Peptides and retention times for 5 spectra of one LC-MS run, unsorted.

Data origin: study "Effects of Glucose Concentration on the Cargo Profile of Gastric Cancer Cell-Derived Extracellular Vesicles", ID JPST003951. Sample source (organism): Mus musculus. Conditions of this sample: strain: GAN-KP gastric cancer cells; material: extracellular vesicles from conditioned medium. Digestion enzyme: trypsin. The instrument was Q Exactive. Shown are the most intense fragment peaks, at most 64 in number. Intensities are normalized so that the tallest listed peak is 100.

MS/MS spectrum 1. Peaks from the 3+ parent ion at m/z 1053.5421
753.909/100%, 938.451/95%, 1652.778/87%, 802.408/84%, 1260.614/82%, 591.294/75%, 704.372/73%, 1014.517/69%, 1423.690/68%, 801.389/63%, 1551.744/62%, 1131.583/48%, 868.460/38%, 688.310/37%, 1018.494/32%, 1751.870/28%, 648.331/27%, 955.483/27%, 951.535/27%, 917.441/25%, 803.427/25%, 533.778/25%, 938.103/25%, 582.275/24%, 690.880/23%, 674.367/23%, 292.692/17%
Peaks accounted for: 674.37 (y8), 802.41 (y9), 917.44 (y10), 1018.49 (y11), 1131.58 (y12), 1260.61 (y13), 1423.69 (y14), 1551.74 (y16), 1652.78 (y17), 1751.87 (y18), 688.31 (b5), 801.39 (b6), 938.45 (b7), 533.78 (b8++), 591.29 (b9++), 704.37 (b11++), 753.91 (b12++), 868.46 (b15++), 1014.52 (b17++), 582.28 (b9-H2O++)
Assignment: C[Carbamidomethyl]LREEIHKDLLVTGAYEITDQSGGAGGLR (99%)
RT (min): 43.4

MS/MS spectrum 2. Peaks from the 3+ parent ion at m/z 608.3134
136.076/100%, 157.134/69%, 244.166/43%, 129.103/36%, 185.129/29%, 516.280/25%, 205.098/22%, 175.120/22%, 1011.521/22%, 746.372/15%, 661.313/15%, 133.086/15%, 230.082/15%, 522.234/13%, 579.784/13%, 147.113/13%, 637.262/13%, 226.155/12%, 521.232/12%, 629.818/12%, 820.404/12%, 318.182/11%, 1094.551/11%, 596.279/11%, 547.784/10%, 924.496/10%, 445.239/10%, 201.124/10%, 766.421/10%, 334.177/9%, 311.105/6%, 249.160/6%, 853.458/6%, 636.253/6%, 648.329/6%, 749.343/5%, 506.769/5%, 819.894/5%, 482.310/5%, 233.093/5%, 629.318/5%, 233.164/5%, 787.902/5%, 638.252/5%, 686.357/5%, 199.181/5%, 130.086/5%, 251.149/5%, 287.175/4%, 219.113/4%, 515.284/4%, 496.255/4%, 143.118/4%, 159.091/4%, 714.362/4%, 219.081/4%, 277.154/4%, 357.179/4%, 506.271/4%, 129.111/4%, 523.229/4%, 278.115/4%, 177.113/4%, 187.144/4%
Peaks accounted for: 147.11 (y1), 244.17 (y2), 445.24 (y4), 516.28 (y5), 766.42 (y7), 853.46 (y8), 924.50 (y9), 1011.52 (y10), 506.27 (y10++), 579.78 (y11++), 661.31 (y12++), 746.37 (y14++), 819.89 (y15++), 185.13 (b2), 129.10 (y1-H2O), 130.09 (y1-NH3), 226.16 (y2-H2O), 547.78 (y11-CH4SO++), 629.32 (y12-CH4SO++), 787.90 (y15-CH4SO++), 157.13 (a2), 205.10 (int(FG)), 249.16 (int(LY-CO)), 251.15 (int(HI)), 277.15 (int(LY)), 311.11 (int(YM[Oxidation])), 318.18 (int(LFG)), 334.18 (int(GLY)), 136.08 (immonium Y)
Assignment: ALFGLYM[Oxidation]SASHIASNPK (99%)
RT (min): 39.3

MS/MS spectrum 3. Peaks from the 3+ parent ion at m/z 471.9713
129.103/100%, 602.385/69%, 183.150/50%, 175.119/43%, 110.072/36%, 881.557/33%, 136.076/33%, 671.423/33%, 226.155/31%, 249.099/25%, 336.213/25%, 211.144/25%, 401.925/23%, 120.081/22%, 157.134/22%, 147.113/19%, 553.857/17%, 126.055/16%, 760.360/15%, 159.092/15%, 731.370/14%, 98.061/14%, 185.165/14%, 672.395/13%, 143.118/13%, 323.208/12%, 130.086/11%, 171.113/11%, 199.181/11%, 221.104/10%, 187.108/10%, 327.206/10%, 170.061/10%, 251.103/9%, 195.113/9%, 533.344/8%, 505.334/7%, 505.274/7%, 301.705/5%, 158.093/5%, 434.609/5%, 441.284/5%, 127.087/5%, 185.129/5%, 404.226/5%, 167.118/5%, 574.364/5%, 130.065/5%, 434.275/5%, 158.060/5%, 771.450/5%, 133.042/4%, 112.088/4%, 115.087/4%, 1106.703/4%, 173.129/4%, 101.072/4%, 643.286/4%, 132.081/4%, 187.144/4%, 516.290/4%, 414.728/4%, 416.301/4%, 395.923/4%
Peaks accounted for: 175.12 (y1), 416.30 (y3), 574.36 (y5), 671.42 (y6), 336.21 (y6++), 881.56 (y8), 441.28 (y8++), 505.33 (y9++), 1106.70 (y10), 553.86 (y10++), 602.39 (y11++), 401.93 (y11+++), 434.28 (y12+++), 211.14 (b2), 533.34 (b5), 158.09 (y1-NH3), 327.21 (y6-H2O++), 183.15 (a2), 323.21 (int(PPK)), 112.09 (immonium R-NH3), 434.61 (y12+++ 13C)
Assignment: LPPPKPLPGTLKR (99%)
RT (min): 17.6

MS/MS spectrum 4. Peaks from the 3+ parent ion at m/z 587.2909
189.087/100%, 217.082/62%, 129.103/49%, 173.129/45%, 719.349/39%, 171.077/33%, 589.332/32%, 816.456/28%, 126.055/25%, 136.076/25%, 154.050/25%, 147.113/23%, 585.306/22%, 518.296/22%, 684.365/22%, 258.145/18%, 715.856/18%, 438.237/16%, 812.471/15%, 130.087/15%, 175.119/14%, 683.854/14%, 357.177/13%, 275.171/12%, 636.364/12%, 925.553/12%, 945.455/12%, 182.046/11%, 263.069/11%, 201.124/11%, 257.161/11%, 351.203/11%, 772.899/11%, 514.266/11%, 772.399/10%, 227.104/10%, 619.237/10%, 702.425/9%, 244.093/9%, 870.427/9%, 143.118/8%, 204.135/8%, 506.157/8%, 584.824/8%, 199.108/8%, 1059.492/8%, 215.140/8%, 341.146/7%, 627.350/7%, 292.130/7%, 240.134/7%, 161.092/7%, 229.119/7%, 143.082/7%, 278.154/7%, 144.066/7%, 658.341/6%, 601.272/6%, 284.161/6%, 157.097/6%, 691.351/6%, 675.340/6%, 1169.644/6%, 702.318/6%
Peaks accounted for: 147.11 (y1), 275.17 (y2), 438.24 (y3), 585.31 (y4), 812.47 (y6), 925.55 (y7), 584.82 (y9++), 658.34 (y10++), 715.86 (y11++), 772.40 (y12++), 217.08 (b2), 129.10 (y1-H2O), 130.09 (y1-NH3), 257.16 (y2-H2O), 258.15 (y2-NH3), 683.85 (y11-CH4SO++), 189.09 (a2), 357.18 (int(NEI)), 506.16 (int(DM[Oxidation]NE)), 136.08 (immonium Y), 772.90 (y12++ 13C)
Assignment: SEIDM[Oxidation]NEIKVFYQK (99%)
RT (min): 34.8

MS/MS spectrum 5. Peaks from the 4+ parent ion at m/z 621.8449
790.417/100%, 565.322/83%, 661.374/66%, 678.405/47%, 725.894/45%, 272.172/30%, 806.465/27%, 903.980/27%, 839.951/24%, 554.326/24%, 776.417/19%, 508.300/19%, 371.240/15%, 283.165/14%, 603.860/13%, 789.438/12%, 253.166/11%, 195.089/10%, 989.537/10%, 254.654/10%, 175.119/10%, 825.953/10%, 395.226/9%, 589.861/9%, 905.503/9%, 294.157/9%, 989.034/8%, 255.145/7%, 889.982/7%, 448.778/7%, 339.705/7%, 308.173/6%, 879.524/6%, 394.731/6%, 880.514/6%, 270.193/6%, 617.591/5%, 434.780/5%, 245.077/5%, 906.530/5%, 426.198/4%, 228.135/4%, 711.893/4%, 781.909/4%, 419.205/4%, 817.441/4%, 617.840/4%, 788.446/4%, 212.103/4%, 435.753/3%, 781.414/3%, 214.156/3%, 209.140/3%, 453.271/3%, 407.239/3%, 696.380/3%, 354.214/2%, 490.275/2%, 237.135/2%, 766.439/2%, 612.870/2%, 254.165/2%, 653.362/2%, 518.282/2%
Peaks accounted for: 175.12 (y1), 272.17 (y2), 371.24 (y3), 508.30 (y4), 254.65 (y4++), 565.32 (y5), 283.17 (y5++), 678.41 (y6), 339.71 (y6++), 806.47 (y7), 453.27 (y8++), 270.19 (b2), 448.78 (b7++), 554.33 (b9++), 603.86 (b10++), 661.37 (b11++), 725.89 (b12++), 790.42 (b13++), 839.95 (b14++), 903.98 (b15++), 989.03 (b17++), 255.15 (y2-NH3), 354.21 (y3-NH3), 789.44 (y7-NH3), 395.23 (y7-NH3++), 253.17 (b2-NH3), 766.44 (b6-NH3), 879.52 (b7-NH3), 781.41 (b13-H2O++), 781.91 (b13-NH3++), 617.59 (parent-NH3++++), 195.09 (int(GH)), 209.14 (int(HV-CO)), 212.10 (int(PN)), 228.14 (int(VQ)), 237.14 (int(HV)), 245.08 (int(DE)), 294.16 (int(GHV)), 308.17 (int(IGH)), 407.24 (int(IGHV)), 426.20 (int(PNVD)), 617.84 (parent-NH3++++ 13C), 989.54 (b17++ 13C)
Assignment: LRPRPYLPNVDEEVQIGHVPR (99%)
RT (min): 36.3